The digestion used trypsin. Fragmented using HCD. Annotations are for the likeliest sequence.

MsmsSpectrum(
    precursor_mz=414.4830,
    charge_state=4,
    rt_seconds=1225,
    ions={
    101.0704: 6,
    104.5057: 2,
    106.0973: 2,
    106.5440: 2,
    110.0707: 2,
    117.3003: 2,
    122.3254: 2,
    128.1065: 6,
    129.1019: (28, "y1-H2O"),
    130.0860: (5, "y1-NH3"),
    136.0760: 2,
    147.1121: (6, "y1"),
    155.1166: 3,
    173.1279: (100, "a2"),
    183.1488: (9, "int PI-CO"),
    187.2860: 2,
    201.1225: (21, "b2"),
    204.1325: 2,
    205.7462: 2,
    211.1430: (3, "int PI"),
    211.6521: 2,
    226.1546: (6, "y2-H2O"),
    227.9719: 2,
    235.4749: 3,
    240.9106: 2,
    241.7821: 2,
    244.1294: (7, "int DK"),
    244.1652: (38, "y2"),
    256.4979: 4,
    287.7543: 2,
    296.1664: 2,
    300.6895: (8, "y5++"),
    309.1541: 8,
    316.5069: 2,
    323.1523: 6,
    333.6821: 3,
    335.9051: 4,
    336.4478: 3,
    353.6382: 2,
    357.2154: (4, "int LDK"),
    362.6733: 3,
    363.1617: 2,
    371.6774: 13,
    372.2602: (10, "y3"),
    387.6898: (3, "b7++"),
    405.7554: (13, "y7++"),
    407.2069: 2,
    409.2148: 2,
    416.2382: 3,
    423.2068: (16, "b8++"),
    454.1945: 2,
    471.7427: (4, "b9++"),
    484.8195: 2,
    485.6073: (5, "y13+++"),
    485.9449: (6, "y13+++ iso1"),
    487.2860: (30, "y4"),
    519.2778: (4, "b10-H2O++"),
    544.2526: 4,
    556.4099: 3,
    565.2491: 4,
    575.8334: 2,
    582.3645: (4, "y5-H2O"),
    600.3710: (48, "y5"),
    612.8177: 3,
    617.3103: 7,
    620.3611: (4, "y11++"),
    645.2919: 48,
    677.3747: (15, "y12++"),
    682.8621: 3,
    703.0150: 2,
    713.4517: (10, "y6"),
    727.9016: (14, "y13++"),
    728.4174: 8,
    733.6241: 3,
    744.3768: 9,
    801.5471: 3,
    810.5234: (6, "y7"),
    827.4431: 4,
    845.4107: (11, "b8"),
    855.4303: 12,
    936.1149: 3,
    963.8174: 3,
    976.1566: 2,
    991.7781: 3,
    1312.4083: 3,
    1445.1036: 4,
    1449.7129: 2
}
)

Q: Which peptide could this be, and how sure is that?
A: {"TVTNDRSAPILDKPK": "99%"}

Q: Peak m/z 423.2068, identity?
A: The ion b8++ gives the peak at m/z 423.2068; it corresponds to the first 8 residues (TVTNDRSA), charge 2+.